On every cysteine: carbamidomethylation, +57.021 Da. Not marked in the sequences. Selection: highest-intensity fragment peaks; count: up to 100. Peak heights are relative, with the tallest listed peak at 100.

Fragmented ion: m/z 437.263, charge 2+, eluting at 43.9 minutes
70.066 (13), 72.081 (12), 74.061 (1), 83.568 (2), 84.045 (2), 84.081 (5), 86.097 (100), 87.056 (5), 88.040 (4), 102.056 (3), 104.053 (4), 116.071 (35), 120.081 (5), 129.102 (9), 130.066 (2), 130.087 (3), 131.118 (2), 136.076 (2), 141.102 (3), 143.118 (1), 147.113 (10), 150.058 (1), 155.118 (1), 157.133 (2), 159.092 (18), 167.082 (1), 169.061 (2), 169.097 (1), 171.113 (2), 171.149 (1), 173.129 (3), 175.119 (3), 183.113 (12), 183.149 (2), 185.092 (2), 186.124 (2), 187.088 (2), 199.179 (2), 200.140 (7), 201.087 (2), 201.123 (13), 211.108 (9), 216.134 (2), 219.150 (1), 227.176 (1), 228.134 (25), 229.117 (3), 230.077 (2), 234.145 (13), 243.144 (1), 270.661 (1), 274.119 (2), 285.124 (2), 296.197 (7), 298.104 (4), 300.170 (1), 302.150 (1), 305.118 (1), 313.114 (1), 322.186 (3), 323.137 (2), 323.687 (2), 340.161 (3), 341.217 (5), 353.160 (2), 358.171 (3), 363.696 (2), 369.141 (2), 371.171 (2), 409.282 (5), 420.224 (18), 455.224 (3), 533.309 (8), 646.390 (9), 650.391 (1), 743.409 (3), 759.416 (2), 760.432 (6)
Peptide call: LNLLWSK (confidence 0.99)
Calculated monoisotopic mass: 872.5120 Da
Matched intensity: 56%
Backbone bonds with an ion: 6 of 6
Organism: Psylliodes chrysocephalus
Precursor neutral mass: 872.511 Da
Explained peaks: 147.11 [y1]; 234.15 [y2]; 420.22 [y3]; 533.31 [y4]; 646.39 [y5]; 760.43 [y6]; 228.13 [b2]; 341.22 [b3]; 129.10 [y1-H2O]; 130.09 [y1-NH3]; 216.13 [y2-H2O]; 743.41 [y6-NH3]; 211.11 [b2-NH3]; 200.14 [a2]; 199.18 [int(LL-CO)]; 227.18 [int(LL)]; 274.12 [int(WS)]; 300.17 [int(LW)]; 84.08 [imm K-NH3]; 86.10 [imm L/I]; 87.06 [imm N]; 159.09 [imm W]

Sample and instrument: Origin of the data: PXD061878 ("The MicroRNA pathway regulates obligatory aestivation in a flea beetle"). Sample species: Psylliodes chrysocephalus. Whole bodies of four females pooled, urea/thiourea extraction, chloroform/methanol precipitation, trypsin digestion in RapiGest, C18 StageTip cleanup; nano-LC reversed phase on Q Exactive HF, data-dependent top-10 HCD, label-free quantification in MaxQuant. Conditions of this sample: material: whole body, adult females (pool of 4). Digest: trypsin. Method used for fragmentation: HCD.